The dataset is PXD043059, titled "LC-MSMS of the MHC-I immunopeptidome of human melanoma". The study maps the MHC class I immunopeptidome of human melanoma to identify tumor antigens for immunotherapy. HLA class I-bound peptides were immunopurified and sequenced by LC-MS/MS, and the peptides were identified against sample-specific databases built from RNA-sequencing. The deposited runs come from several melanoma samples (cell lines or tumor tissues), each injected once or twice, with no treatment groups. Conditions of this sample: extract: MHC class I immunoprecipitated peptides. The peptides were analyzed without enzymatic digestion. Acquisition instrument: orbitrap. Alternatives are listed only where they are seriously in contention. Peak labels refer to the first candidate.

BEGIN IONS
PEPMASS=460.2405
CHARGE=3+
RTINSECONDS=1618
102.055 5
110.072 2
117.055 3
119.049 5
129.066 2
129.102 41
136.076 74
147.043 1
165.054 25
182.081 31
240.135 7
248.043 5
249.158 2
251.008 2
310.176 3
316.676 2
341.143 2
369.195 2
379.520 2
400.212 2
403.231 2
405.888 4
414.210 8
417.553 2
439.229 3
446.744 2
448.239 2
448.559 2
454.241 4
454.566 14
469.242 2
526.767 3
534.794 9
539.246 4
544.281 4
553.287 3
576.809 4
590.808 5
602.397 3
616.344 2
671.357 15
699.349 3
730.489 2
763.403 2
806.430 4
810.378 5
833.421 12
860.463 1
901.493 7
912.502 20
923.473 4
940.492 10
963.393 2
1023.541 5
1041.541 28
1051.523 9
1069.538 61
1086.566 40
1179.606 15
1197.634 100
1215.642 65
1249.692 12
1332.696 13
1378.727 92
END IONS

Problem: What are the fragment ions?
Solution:
- 182.08: y1
- 310.18: y2
- 414.21: b3
- 699.35: b5
- 940.49: b7
- 1069.54: b8
- 1197.63: b9
- 553.29: b4-17
- 810.38: b6-17
- 923.47: b7-17
- 1051.52: b8-18
- 590.81: b9-17^2
- 102.06: a1
- 671.36: a5
- 912.50: a7
- 1041.54: a8
- 454.24: parent-18^3
- 454.57: parent-17^3
- 136.08: Imm-Y

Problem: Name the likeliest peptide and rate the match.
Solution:
1. EQRREQLEKY, 99%

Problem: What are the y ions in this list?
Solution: y1 and y2.

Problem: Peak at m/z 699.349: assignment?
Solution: m/z 699.349: b5, the first 5 residues (EQRRE), charge 1+.

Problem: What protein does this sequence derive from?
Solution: Sorting nexin-17 (SNX17, Q15036), residues 73 to 82.